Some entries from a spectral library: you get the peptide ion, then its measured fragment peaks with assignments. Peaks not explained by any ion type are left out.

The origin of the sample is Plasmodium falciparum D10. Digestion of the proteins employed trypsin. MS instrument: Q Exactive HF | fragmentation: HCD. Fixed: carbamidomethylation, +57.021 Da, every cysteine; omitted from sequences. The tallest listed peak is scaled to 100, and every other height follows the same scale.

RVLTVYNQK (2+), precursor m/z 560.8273
mz:84.045 i:36 label:immonium Q-NH3
mz:84.081 i:69 label:immonium K-NH3
mz:86.097 i:58 label:immonium L/I
mz:87.056 i:29 label:immonium N
mz:101.071 i:45 label:immonium Q
mz:112.087 i:9 label:immonium R-NH3
mz:129.102 i:100 label:y1-H2O
mz:130.087 i:44 label:y1-NH3
mz:136.076 i:97 label:immonium Y
mz:147.113 i:51 label:y1
mz:228.181 i:5 label:a2
mz:239.151 i:15 label:b2-NH3
mz:257.160 i:22 label:y2-H2O
mz:258.145 i:73 label:y2-NH3
mz:275.171 i:12 label:y2
mz:296.197 i:12 label:int(VLT-H2O)
mz:314.208 i:9 label:int(VLT)
mz:341.268 i:7 label:a3
mz:358.215 i:17 label:b6-NH3^2
mz:369.261 i:8 label:b3
mz:372.188 i:12 label:y3-NH3
mz:389.213 i:15 label:y3
mz:452.298 i:7 label:b4-H2O
mz:470.311 i:30 label:b4
mz:535.247 i:9 label:y4-NH3
mz:541.383 i:42 label:a5
mz:551.368 i:7 label:b5-H2O
mz:552.320 i:23 label:precursor-NH3^2
mz:569.377 i:89 label:b5
mz:704.445 i:49 label:a6
mz:715.414 i:5 label:b6-NH3
mz:732.441 i:71 label:b6
mz:818.489 i:31 label:a7
mz:829.459 i:10 label:b7-NH3
mz:846.487 i:71 label:b7
mz:946.550 i:21 label:a8
mz:957.510 i:6 label:b8-NH3
mz:974.545 i:17 label:b8
Assignment confidence: near certain, 99%